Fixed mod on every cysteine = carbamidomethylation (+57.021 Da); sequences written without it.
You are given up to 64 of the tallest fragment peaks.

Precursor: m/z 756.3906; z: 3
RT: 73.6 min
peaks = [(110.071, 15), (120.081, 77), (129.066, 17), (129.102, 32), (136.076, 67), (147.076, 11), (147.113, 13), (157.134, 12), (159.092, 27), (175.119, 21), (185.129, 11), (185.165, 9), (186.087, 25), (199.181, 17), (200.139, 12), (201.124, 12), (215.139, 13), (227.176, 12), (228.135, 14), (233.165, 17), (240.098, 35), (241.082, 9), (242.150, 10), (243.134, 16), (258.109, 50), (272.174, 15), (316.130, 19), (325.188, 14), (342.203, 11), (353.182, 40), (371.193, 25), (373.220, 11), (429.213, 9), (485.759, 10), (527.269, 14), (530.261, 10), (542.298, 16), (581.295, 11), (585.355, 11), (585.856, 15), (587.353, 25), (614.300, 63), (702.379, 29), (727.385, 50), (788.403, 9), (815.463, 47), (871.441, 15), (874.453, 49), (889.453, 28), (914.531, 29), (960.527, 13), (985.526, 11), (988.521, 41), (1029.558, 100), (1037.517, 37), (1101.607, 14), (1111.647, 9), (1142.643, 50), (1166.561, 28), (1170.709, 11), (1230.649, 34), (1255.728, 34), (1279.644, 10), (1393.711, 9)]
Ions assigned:
m/z 175.119: y1 +R
m/z 527.269: y5
m/z 614.300: y6 +S
m/z 727.385: y7 +I
m/z 874.453: y8 +F
m/z 1037.517: y9 +Y
m/z 1166.561: y10 +E
m/z 1279.644: y11 +L
m/z 186.087: b2 +AN
m/z 788.403: b7
m/z 889.453: b8 +T
m/z 988.521: b9 +V
m/z 1101.607: b10 +L
m/z 1230.649: b11 +E
m/z 1393.711: b12 +Y
m/z 429.213: y8-NH3^2
m/z 316.130: b3-NH3
m/z 871.441: b8-H2O
m/z 485.759: b9-H2O^2
m/z 542.298: b10-H2O^2
m/z 960.527: a9
m/z 129.066: GA internal
m/z 201.124: TV internal
m/z 215.139: LT internal
m/z 243.134: LE internal
m/z 342.203: VLE internal
m/z 110.071: H immonium
m/z 120.081: F immonium
m/z 136.076: Y immonium
Sequence: ANFREGLTVLEYFISSHGAR (confident)
Formula: C102H155N29O30
Intensity explained: 49%
Backbone bonds with an ion: 11 of 19
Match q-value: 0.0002
Neutral mass: 2266.150 Da
Residues whose order the peaks leave open: A1-N2, F3-L7, S16-A19
Probable co-eluting peptide: EQLIDVLDTLTPR (2+, m/z 756.92): b2 258.109, y2 272.174, b3 371.193, y3 373.220, y5 587.353, y6 702.379, y7 815.463, y8 914.531, y9 1029.558, y10 1142.643, y11 1255.728

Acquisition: Digest: trypsin. Tandem mass spectra were obtained on Orbitrap Exploris 480 by means of HCD fragmentation.